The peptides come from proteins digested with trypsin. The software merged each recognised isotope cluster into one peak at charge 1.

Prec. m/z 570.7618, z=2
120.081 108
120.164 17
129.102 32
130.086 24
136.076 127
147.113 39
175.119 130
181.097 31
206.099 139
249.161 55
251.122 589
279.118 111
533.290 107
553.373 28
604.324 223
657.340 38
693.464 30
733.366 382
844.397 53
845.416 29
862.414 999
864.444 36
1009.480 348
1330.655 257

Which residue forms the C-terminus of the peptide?
Residue: arginine (R).

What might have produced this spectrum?
1. MFEEAQMVR 99%

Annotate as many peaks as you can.
F immonium 120.081 | y1 175.119 | a2 251.122 | b2 279.118 | y4 533.290 | y5 604.324 | y6 733.366 | y7-H2O 844.397 | y7 862.414 | y8 1009.480

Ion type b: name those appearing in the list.
b2.